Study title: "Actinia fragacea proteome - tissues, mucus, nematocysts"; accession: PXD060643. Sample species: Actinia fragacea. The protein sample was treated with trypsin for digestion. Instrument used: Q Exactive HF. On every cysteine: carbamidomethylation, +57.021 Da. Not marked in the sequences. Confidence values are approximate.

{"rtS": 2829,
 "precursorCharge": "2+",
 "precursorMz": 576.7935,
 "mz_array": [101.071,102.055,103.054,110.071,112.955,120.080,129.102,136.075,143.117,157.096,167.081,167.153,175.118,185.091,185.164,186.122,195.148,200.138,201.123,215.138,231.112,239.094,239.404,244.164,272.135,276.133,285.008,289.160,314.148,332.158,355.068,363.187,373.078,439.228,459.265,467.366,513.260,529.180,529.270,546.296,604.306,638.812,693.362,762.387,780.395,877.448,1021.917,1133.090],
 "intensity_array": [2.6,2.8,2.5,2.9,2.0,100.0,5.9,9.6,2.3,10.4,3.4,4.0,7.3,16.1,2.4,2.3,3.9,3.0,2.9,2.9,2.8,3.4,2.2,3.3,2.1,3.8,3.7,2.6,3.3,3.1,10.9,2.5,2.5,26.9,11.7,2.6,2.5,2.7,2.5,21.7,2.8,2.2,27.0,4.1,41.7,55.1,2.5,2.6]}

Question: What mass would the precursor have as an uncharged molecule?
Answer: With 1.00728 as the proton mass, (m/z − 1.00728) × 2 = 1151.572 Da.

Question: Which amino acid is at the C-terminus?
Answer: Arginine, symbol R.

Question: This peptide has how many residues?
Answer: A total of 11 residues.

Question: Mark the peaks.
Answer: 175.118 = y1; 289.160 = y2; 459.265 = y4; 546.296 = y5; 693.362 = y6; 780.395 = y7; 877.448 = y8; 439.228 = y8^2; 276.133 = b3; 272.135 = y2-NH3; 529.270 = y5-NH3; 762.387 = y7-H2O; 101.071 = a2; 157.096 = int. PS-CO; 167.081 = int. PS-H2O; 185.091 = int. PS; 314.148 = int. FPS-H2O; 332.158 = int. FPS; 120.080 = imm(F)

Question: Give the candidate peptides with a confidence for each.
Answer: AGFPSFSGINR
Probability correct: 0.99
Lower-ranked matches: none